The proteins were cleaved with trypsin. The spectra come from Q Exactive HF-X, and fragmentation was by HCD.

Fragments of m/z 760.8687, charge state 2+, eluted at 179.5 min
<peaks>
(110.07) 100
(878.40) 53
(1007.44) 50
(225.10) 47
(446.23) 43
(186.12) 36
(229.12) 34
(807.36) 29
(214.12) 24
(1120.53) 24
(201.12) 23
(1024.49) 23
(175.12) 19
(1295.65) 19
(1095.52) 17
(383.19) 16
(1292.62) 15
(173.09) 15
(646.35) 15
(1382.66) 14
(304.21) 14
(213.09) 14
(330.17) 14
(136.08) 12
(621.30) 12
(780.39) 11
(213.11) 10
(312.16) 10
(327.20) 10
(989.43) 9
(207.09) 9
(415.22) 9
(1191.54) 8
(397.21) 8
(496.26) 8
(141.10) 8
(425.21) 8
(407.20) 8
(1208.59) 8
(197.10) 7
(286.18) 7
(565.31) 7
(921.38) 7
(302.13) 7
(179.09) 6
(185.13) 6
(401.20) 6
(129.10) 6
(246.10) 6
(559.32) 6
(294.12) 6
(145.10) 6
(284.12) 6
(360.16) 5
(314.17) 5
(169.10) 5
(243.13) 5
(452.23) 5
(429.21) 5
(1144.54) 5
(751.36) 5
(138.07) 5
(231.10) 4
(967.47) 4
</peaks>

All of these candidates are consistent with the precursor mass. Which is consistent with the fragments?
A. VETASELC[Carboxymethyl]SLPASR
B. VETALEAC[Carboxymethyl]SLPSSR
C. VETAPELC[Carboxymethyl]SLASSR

VETALEAC[Carboxymethyl]SLPSSR (B). How many b and y ions does each candidate match? 7 for A, 12 for B and 7 for C.

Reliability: secure
What each peak is: 145.10 internal-TA-28, 173.09 internal-TA, 175.12 y1, 185.13 internal-AL, 201.12 a2, 229.12 b2, 231.10 internal-ET, 243.13 internal-LE, 284.12 internal-ETA-18, 286.18 internal-TAL, 302.13 internal-ETA, 312.16 b3-18, 314.17 internal-ALE, 330.17 b3, 383.19 b4-18, 401.20 b4, 415.22 internal-ETAL, 429.21 y4-17, 446.23 y4, 559.32 y5, 646.35 y6, 807.36 y7, 878.40 y8, 989.43 y9-18, 1007.44 y9, 1120.53 y10, 1292.62 y12